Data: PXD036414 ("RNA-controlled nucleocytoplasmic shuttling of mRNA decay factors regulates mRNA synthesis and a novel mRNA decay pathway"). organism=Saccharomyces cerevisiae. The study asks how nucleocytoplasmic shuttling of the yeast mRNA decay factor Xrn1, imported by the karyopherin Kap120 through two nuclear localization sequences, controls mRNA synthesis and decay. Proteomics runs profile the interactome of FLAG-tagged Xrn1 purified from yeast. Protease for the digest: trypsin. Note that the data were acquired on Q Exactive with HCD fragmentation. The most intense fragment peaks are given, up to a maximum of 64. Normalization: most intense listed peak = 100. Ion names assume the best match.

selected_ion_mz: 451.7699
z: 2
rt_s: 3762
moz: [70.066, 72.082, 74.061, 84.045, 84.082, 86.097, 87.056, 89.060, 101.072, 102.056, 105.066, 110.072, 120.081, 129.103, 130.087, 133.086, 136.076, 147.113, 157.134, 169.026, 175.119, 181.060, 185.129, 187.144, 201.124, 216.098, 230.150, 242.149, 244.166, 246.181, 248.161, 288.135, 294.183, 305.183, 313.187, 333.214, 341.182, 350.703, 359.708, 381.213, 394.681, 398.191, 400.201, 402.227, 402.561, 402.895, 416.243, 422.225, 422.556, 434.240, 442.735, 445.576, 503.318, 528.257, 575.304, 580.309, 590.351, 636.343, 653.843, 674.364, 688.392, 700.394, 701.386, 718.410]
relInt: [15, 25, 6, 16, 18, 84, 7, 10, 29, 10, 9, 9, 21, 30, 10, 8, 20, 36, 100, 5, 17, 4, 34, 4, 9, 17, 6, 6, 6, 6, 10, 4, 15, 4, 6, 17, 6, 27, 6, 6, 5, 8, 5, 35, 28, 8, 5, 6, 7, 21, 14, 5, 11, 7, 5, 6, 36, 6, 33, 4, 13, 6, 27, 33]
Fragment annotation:
ion	m/z
y1	147.11
y2	246.18
y3	333.21
y5	503.32
y6	590.35
y7	718.41
y7++	359.71
b2	185.13
b3	313.19
y1-H2O	129.10
y1-NH3	130.09
y7-H2O	700.39
y7-NH3	701.39
y7-H2O++	350.70
a2	157.13
IS internal	201.12
QS internal	216.10
LQ internal	242.15
imm(V)	72.08
imm(Q-NH3)	84.05
imm(K-NH3)	84.08
imm(L/I)	86.10
imm(Q)	101.07
Leading candidate: ALQSGISVK (prob. 99%)
Modifications: none | Chemical formula: C39H71N11O13 | Monoisotopic mass: 901.5233 Da | Mass error: +2.2 ppm | Share of listed intensity explained: 58% | Source protein: ATP-dependent RNA helicase DBP10 (DBP10, Q12389) | Protein positions: 946-954 | Neutral mass: 901.525 Da